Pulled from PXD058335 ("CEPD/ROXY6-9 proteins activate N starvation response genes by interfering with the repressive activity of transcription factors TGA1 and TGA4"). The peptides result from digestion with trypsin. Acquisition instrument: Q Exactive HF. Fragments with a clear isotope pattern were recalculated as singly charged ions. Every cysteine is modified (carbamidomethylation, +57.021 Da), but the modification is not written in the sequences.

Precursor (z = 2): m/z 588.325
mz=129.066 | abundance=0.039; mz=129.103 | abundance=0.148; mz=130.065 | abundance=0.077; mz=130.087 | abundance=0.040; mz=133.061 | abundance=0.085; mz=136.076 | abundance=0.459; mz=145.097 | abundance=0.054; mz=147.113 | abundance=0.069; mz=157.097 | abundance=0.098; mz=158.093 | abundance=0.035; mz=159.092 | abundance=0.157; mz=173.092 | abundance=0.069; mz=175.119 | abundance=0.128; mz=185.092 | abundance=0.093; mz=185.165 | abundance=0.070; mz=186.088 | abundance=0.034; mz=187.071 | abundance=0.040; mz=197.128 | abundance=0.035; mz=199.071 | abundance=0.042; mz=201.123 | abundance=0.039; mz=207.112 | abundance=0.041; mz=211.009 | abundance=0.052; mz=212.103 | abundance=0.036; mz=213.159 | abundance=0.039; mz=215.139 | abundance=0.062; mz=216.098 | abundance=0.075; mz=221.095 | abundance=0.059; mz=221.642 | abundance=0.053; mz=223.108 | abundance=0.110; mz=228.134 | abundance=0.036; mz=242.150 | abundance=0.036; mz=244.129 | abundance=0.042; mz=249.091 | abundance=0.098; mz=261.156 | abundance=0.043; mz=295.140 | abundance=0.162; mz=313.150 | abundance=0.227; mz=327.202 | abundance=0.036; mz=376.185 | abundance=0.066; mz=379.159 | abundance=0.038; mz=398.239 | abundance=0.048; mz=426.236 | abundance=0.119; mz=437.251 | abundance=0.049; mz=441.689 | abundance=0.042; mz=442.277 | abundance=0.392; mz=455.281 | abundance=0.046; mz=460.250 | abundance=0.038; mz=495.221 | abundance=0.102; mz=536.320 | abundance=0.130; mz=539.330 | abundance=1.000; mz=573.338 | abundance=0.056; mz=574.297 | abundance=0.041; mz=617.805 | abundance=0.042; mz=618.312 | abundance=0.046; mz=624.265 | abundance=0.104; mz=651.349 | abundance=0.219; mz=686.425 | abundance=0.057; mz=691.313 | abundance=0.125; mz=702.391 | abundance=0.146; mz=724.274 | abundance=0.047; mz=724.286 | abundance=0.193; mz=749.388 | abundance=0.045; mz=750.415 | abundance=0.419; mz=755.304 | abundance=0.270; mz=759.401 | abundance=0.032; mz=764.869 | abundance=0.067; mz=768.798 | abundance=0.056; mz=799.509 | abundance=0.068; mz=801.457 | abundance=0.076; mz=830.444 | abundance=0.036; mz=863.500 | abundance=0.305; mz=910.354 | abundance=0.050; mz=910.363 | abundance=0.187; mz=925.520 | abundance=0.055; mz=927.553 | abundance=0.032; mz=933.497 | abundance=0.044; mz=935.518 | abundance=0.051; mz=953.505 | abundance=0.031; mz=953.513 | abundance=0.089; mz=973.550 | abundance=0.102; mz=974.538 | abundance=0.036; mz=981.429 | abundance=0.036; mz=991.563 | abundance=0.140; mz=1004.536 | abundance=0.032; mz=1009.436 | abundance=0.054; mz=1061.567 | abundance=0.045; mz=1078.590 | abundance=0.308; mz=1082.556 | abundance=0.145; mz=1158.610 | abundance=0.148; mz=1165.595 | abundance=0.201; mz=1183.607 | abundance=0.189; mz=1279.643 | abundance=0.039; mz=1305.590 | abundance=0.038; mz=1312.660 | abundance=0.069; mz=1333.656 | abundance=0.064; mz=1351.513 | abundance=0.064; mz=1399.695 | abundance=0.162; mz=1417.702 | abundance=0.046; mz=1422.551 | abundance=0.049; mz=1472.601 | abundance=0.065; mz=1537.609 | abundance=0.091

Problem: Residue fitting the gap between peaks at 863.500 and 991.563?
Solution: The gap amounts to 128.063; the matching residue is glutamine (Q) at residue mass 128.059.

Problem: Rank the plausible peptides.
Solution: PSQIVDVYVR 0.99

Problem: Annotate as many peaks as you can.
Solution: {"y1": 175.119, "y3": 437.251, "y4": 536.320, "y5": 651.349, "y6": 750.415, "y7": 863.500, "y8": 991.563, "y9": 1078.590, "b2": 185.092, "b3": 313.150, "b4": 426.236, "y1-NH3": 158.093, "y8-H2O": 973.550, "y8-NH3": 974.538, "y9-NH3": 1061.567, "b3-H2O": 295.140, "a2": 157.097, "a4": 398.239, "imm. Y": 136.076}

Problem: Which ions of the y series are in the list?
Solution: y1, y3, y4, y5, y6, y7, y8 and y9.

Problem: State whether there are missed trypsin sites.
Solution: No missed sites.

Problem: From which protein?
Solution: Large ribosomal subunit protein uL11z (RPL12A, P50883), residues 7 to 16 (not unique: other genes encoding it, 2).

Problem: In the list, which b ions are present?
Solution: b2, b3 and b4.